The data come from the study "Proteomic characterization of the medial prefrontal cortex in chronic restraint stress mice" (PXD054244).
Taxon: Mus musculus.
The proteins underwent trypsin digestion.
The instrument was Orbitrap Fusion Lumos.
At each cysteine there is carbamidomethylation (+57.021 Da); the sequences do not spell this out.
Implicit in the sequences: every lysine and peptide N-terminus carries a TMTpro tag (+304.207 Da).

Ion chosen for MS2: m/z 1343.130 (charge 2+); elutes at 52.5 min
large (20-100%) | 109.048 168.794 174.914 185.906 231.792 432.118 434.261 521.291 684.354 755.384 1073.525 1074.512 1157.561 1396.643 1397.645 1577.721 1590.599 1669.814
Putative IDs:
1) ESYAFDGSQPPEEFGFSFSPR: 0.90
Molecular formula: C117[13C]7H170N26[15N]2O39
Calculated mass: 2684.2356 Da
Intensity explained: 55%
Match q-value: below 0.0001
From protein: HCLS1-associated protein X-1 (Hax1, O35387)
Position in protein: 51-71
Precursor neutral mass: 2684.245 Da
Stretches of unproven order: F5-G7, S8-Q9, P10-E12, E13-R21
Peak labels: 434.261 b1, 521.291 b2, 684.354 b3, 755.384 b4, 1073.525 y9, 1074.512 b7, 1396.643 y12, 1397.645 y12 M+1